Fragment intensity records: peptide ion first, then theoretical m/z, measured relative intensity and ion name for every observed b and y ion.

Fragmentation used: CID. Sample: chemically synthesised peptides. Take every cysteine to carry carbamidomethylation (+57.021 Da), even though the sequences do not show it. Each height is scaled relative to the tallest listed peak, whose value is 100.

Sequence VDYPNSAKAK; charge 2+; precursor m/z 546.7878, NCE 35
215.103	3	b2
218.150	2	y2
358.208	7	y7++
378.166	5	b3
417.282	2	y4
439.740	100	y8++
475.219	2	b4
497.254	9	y9++
504.314	3	y5
618.357	5	y6
676.294	1	b6
715.410	43	y7
747.331	2	b7
878.473	8	y8
946.463	3	b9
993.500	2	y9

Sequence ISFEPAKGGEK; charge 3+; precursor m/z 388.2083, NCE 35
147.113	4	y1
201.123	15	b2
259.650	1	y5++
343.695	13	y7++
348.192	2	b3
408.217	3	y8++
444.235	3	b9++
477.234	3	b4
481.751	73	y9++
508.756	6	b10++
518.293	3	y5
525.267	100	y10++
686.383	5	y7

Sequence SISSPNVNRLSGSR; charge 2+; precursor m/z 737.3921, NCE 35
288.155	6	b3
319.172	12	y3
406.204	44	y4
444.754	6	y8++
501.776	12	y9++
519.289	69	y5
550.302	100	y10++
586.283	19	b6
593.818	69	y11++
637.334	94	y12++
675.390	19	y6
685.352	19	b7
693.876	25	y13++
789.433	12	y7
888.501	6	y8
955.496	56	b9
1068.580	25	b10
1099.597	25	y10
1155.612	19	b11
1212.633	12	b12
1299.665	75	b13

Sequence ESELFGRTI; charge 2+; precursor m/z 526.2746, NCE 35
217.082	2	b2
233.150	6	y2
297.174	1	y5++
346.124	6	b3
353.716	2	y6++
389.251	4	y3
446.272	100	y4
459.209	7	b4
460.727	13	b8++
461.753	6	y8++
593.341	57	y5
606.277	10	b5
706.425	11	y6
819.400	6	b7
835.467	4	y7
920.447	7	b8

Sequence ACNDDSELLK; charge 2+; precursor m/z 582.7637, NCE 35
232.075	18	b2
260.197	5	y2
346.118	2	b3
373.281	6	y3
461.145	8	b4
502.324	4	y4
547.245	31	y9++
576.172	4	b5
589.356	7	y5
704.383	14	y6
792.246	2	b7
819.409	16	y7
905.331	4	b8
933.452	100	y8
1018.415	10	b9

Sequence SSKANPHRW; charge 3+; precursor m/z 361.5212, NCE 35
175.071	16	b2
187.605	7	b4++
205.097	5	y1
249.632	7	y3++
298.159	100	y4++
303.166	21	b3
355.180	4	y5++
374.203	4	b4
390.699	27	y6++
439.733	18	b8++
454.746	75	y7++
488.246	18	b5
498.257	45	y3
595.310	12	y4
709.353	2	y5
780.390	2	y6

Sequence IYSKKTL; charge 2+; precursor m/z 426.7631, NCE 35
132.102	1	y1
233.150	4	y2
277.155	23	b2
288.689	3	y5++
361.245	22	y3
364.187	3	b3
370.221	69	y6++
489.340	4	y4
576.372	100	y5
620.377	11	b5
721.424	7	b6
739.435	26	y6